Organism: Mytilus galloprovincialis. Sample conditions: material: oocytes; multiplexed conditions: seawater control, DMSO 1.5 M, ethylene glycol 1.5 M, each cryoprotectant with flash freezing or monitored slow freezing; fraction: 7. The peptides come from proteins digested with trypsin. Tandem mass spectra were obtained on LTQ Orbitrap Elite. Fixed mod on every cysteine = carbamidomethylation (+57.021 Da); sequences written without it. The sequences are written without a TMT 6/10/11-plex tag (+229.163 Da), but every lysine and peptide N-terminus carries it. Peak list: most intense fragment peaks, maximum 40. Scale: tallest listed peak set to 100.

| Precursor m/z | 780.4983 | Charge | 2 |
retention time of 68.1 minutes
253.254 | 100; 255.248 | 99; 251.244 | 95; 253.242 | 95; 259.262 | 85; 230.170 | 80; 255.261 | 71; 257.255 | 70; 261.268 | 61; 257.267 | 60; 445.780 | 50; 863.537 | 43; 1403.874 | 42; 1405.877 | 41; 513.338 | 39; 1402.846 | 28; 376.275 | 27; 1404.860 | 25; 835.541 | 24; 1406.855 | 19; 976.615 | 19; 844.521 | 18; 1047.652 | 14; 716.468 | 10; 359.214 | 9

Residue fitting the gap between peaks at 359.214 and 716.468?
Here the gap is 357.254, a match for lysine (K) with a TMT 6/10/11-plex tag with its residue mass of 357.258.

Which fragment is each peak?
ion	m/z
tag ion	230.170
b3	863.537
y2	513.338
y1	376.275
a3	835.541
b4	976.615
y5	844.521
b5	1047.652
b2	716.468
b1	359.214

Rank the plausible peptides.
EKFIAHK 0.99

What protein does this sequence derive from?
Uncharacterized protein (MGAL_10B016888, A0A8B6EW25), residues 95 to 101.